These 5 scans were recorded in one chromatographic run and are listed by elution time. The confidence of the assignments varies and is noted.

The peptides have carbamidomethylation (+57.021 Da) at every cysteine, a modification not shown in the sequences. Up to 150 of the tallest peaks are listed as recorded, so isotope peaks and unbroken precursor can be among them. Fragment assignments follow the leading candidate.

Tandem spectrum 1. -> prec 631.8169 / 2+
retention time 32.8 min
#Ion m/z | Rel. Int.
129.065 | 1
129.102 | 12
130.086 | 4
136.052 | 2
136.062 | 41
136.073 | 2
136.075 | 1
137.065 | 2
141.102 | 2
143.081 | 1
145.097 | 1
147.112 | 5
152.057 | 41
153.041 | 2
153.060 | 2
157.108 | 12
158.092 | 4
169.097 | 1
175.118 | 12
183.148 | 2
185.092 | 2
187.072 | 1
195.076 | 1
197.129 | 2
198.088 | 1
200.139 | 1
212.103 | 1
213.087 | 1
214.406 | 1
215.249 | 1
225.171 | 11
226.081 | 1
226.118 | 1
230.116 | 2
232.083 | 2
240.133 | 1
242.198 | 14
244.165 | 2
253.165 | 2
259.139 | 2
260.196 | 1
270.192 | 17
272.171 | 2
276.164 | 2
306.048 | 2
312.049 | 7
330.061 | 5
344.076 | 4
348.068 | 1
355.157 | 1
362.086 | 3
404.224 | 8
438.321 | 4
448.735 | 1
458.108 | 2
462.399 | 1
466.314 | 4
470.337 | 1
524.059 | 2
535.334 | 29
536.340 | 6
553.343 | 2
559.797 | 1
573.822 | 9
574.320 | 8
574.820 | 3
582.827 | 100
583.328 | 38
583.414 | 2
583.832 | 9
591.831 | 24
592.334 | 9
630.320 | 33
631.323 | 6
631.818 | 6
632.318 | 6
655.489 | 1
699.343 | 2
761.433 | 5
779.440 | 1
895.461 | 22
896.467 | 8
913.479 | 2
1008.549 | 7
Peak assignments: 175.12 y1 +R, 276.16 y2 +T, 404.22 y3 +Q, 270.19 b2 +RI, 466.31 b4 +PV, 157.11 y1-H2O, 158.09 y1-NH3, 259.14 y2-NH3, 699.34 y6-H3PO4, 895.46 y8-H3PO4, 1008.55 y9-H3PO4, 253.17 b2-NH3, 535.33 b5-H3PO4, 761.43 b7-H3PO4, 242.20 a2, 438.32 a4, 582.83 precursor-H3PO4^2, 631.82 precursor^2, 197.13 internal PV, 536.34 b5-H3PO4 13C, 583.33 precursor-H3PO4^2 13C, 583.83 precursor-H3PO4^2 13C2, 632.32 precursor^2 13C, 896.47 y8-H3PO4 13C
Sequence: RIPVS[+79.9663]PEQTR
Confidence: 99%

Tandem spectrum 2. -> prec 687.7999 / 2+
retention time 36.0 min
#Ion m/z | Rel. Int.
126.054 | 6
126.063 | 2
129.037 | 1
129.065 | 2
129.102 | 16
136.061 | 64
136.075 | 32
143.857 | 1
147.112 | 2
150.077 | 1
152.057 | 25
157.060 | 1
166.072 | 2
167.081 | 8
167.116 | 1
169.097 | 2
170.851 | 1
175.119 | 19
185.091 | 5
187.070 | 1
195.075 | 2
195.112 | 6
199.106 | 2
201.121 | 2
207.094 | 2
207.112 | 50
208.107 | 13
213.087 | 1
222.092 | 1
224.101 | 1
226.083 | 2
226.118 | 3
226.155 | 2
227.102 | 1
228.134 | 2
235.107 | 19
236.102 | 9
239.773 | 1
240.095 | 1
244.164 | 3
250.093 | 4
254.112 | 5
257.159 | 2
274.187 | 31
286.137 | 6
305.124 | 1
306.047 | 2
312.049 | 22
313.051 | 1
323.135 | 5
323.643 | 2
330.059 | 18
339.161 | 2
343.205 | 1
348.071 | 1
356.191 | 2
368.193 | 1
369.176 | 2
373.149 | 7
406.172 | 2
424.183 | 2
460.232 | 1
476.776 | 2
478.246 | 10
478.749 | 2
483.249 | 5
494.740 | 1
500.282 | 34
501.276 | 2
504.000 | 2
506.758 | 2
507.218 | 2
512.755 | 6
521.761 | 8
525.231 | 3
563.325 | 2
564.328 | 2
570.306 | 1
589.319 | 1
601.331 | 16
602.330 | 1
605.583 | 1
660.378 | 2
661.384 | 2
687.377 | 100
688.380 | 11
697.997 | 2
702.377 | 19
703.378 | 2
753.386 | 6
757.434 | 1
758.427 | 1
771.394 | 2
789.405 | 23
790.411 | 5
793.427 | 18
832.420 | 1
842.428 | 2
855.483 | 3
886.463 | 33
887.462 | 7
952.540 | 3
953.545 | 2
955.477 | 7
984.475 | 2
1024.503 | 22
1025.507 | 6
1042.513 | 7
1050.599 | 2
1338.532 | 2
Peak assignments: 175.12 y1 +R, 274.19 y2 +V, 500.28 y4 +PE, 601.33 y5 +T, 702.38 y6 +T, 789.41 y7 +S, 886.46 y8 +P, 235.11 b2 +AY, 257.16 y2-NH3, 771.39 y7-H2O, 955.48 y9-H3PO4, 478.25 y9-H3PO4^2, 1042.51 y10-H3PO4, 521.76 y10-H3PO4^2, 207.11 a2, 167.08 internal PS-H2O, 185.09 internal PS, 199.11 internal TP, 227.10 internal PE, 286.14 internal PST, 136.08 Y immonium, 478.75 y9-H3PO4^2 13C, 602.33 y5 13C, 703.38 y6 13C, 790.41 y7 13C, 887.46 y8 13C
Sequence: AYSS[+79.9663]PSTTPEVR
Confidence: 98%

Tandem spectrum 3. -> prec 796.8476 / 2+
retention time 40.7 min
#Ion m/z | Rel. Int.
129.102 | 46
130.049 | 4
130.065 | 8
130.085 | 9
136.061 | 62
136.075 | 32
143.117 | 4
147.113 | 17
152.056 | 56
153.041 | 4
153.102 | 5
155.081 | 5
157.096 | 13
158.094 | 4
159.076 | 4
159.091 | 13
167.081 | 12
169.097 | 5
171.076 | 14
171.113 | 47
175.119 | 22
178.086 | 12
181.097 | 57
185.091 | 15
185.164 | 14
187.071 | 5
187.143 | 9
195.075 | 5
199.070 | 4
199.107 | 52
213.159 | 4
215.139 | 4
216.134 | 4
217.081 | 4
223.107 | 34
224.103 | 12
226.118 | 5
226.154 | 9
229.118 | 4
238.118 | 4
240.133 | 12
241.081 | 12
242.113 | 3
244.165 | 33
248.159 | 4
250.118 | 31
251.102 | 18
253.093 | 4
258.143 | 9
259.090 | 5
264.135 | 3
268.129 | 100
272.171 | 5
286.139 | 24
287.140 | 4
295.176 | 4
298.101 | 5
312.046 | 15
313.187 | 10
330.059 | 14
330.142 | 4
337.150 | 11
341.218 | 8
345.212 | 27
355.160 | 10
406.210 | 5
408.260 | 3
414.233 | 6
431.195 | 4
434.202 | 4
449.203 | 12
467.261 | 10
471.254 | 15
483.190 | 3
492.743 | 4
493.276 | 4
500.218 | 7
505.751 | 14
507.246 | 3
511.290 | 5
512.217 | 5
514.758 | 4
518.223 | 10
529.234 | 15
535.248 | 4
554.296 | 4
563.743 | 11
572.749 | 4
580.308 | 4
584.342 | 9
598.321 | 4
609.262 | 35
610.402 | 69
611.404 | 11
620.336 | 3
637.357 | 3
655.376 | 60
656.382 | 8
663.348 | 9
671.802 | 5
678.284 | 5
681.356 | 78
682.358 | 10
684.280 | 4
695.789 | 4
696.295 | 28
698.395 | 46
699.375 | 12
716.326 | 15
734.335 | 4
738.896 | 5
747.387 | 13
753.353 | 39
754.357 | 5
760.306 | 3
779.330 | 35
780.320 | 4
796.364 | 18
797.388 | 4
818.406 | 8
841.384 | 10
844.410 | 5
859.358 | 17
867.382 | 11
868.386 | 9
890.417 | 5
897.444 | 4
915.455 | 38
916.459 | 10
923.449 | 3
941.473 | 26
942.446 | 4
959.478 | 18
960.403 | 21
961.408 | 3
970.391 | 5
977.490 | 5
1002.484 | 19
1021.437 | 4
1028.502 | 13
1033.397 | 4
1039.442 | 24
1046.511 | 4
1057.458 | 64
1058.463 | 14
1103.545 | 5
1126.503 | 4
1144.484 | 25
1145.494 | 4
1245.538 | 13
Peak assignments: 147.11 y1 +K, 244.17 y2 +P, 512.22 y4 +TS[+79.9663], 609.26 y5 +P, 696.30 y6 +S, 859.36 y7 +Y, 960.40 y8 +T, 1057.46 y9 +P, 529.23 y9^2, 1144.48 y10 +S, 572.75 y10^2, 1245.54 y11 +T, 671.80 y12^2 +P, 251.10 b2 +YS, 449.20 b4 +PT, 734.34 b7 +SPT, 129.10 y1-H2O, 130.09 y1-NH3, 226.15 y2-H2O, 313.19 y3-H3PO4, 414.23 y4-H3PO4, 511.29 y5-H3PO4, 598.32 y6-H3PO4, 678.28 y6-H2O, 959.48 y9-H3PO4, 1039.44 y9-H2O, 1046.51 y10-H3PO4, 563.74 y10-H2O^2, 330.14 b3-H2O, 431.20 b4-H2O, 518.22 b5-H2O, 716.33 b7-H2O, 223.11 a2, 268.13 internal SPT-H2O, 286.14 internal SPT, 136.08 Y immonium, 287.14 internal SPT 13C, 961.41 y8 13C, 1058.46 y9 13C, 1145.49 y10 13C
Sequence: YSPTSPTYSPTS[+79.9663]PK
Confidence: 95%

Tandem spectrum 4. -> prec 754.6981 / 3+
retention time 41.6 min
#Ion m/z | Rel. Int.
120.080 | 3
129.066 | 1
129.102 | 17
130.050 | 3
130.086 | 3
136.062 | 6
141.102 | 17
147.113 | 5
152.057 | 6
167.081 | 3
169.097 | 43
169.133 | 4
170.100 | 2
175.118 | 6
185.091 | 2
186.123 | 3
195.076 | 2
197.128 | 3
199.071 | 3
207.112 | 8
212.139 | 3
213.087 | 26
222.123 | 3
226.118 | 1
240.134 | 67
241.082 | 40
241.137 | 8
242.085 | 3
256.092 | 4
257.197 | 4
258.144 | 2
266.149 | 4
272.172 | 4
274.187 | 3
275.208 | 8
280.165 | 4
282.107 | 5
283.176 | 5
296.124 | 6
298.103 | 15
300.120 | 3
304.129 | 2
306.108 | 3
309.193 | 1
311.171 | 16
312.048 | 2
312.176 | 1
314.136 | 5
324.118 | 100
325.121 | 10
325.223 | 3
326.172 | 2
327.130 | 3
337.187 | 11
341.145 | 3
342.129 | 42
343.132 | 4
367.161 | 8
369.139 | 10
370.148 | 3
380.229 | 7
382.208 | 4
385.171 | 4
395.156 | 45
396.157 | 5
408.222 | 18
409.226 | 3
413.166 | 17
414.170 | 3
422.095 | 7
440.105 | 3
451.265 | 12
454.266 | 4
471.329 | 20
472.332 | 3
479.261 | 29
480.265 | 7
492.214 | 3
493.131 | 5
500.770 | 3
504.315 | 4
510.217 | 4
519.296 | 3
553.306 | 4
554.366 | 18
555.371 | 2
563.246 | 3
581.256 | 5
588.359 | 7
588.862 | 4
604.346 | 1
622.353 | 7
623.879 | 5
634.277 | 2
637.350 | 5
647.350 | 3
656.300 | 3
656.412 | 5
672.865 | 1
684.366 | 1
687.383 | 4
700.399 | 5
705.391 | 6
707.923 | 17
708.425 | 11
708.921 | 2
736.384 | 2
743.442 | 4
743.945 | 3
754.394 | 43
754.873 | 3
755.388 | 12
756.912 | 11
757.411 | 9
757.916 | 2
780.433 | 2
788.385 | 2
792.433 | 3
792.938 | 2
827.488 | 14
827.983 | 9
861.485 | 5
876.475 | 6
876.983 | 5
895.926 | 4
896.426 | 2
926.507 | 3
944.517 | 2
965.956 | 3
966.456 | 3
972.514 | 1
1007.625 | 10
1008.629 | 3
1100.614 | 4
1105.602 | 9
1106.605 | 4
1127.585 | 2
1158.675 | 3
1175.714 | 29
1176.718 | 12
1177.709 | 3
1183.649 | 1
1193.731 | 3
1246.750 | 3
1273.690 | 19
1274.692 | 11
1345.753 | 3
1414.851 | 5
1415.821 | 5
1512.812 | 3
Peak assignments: 147.11 y1 +K, 275.21 y2 +K, 471.33 y4 +PV, 780.43 y6 +KT[+79.9663], 1105.60 y9 +PVE, 553.31 y9^2, 1273.69 y11 +PA, 637.35 y11^2, 672.87 y12^2 +A, 1512.81 y14 +PA, 756.91 y14^2, 792.43 y15^2 +A, 876.48 y17^2 +PA, 440.11 b3 +[+42.0106]-S[+79.9663]ET, 129.10 y1-H2O, 130.09 y1-NH3, 257.20 y2-H2O, 554.37 y5-H3PO4, 382.21 y6-NH3^2, 1007.63 y9-H3PO4, 504.32 y9-H3PO4^2, 1175.71 y11-H3PO4, 588.36 y11-H3PO4^2, 1246.75 y12-H3PO4, 623.88 y12-H3PO4^2, 1414.85 y14-H3PO4, 707.92 y14-H3PO4^2, 743.44 y15-H3PO4^2, 827.49 y17-H3PO4^2, 241.08 b2-H3PO4, 342.13 b3-H3PO4, 422.10 b3-H2O, 413.17 b4-H3PO4, 493.13 b4-H2O, 510.22 b5-H3PO4, 581.26 b6-H3PO4, 895.93 b18-H3PO4^2, 240.13 internal APA, 266.15 internal PAP, 311.17 internal APAA, 325.22 internal PVK, 326.17 internal PVE, 337.19 internal PAAP, 408.22 internal PAAPA, 454.27 internal PVEK, 479.26 internal PAAPAA, 622.35 internal PAPVEK, 241.14 internal APA 13C, 242.09 b2-H3PO4 13C, 312.18 internal APAA 13C, 343.13 b3-H3PO4 13C, 409.23 internal PAAPA 13C, 414.17 b4-H3PO4 13C, 472.33 y4 13C, 480.27 internal PAAPAA 13C, 555.37 y5-H3PO4 13C, 588.86 y11-H3PO4^2 13C, 708.43 y14-H3PO4^2 13C, 708.92 y14-H3PO4^2 13C2, 743.95 y15-H3PO4^2 13C, 757.41 y14^2 13C, 757.92 y14^2 13C2, 792.94 y15^2 13C, 827.98 y17-H3PO4^2 13C, 876.98 y17^2 13C, 896.43 b18-H3PO4^2 13C, 1008.63 y9-H3PO4 13C, 1106.61 y9 13C, 1176.72 y11-H3PO4 13C, 1274.69 y11 13C
Sequence: [+42.0106]-S[+79.9663]ETAPAAPAAPAPVEKT[+79.9663]PVKK
Confidence: 95%

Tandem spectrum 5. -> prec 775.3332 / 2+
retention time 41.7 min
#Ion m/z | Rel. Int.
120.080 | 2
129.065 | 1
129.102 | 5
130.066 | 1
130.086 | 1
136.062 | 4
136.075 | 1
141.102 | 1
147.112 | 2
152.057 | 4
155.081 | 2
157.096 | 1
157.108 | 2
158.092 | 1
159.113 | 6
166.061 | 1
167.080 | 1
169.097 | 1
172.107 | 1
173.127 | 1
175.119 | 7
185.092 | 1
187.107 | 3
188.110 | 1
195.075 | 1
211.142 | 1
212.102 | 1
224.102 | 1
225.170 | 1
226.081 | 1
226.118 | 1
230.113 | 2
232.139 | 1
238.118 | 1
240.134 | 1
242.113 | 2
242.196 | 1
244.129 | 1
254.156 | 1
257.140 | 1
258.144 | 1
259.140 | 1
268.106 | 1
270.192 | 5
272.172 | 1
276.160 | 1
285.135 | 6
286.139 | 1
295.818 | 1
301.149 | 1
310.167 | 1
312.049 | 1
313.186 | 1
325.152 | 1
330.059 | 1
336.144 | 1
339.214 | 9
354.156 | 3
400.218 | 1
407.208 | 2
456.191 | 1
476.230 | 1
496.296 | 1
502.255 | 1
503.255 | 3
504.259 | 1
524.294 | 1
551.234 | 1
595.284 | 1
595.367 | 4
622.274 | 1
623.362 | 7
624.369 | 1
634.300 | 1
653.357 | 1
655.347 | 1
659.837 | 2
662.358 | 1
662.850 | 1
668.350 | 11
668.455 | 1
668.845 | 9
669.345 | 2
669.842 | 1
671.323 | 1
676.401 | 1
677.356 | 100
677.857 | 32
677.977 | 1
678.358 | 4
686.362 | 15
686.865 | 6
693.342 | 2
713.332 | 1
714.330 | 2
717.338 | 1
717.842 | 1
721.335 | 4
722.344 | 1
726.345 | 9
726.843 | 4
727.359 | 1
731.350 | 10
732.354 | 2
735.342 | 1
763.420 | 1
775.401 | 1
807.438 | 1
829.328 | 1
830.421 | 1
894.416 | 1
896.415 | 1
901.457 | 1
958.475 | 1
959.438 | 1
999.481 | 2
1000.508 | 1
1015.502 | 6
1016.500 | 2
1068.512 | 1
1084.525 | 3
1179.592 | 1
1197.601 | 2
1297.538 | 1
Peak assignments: 175.12 y1 +R, 407.21 y3 +MT, 829.33 y7, 270.19 b2 +RL, 551.23 b5 +S[+79.9663]GG, 622.27 b6 +A, 721.34 b7 +V, 157.11 y1-H2O, 158.09 y1-NH3, 259.14 y2-NH3, 476.23 y4-H2O, 634.30 y6-H3PO4, 731.35 y7-H3PO4, 830.42 y8-H3PO4, 456.19 y8-NH3^2, 901.46 y9-H3PO4, 958.48 y10-H3PO4, 1015.50 y11-H3PO4, 339.21 b3-H3PO4, 524.29 b6-H3PO4, 623.36 b7-H3PO4, 242.20 a2, 693.34 a7, 726.35 precursor-H3PO4^2, 624.37 b7-H3PO4 13C, 722.34 b7 13C, 726.84 precursor-H3PO4^2 13C, 732.35 y7-H3PO4 13C, 1016.50 y11-H3PO4 13C
Sequence: RLS[+79.9663]GGAVPS[+79.9663]ASMTR
Confidence: 45%
Alternative assignments: RLS[+79.9663]GGAVPSAS[+79.9663]MTR 45%
Localization is not certain.

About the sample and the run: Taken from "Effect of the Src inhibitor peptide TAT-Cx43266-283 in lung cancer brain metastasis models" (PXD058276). This sample is of Mus musculus origin. The study tests whether the Src inhibitor peptide TAT-Cx43266-283 acts against lung cancer brain metastasis, using cancer stem cells from the murine LLC lung cancer line in vitro and as intracranial implants in immunocompetent mice. Phosphoproteomics of cells or brain tumour tissue was used to find signalling pathways changed by the peptide. The sample: extract: phosphopeptides (titanium dioxide enrichment). For digestion, trypsin was used. These spectra were measured on Q Exactive.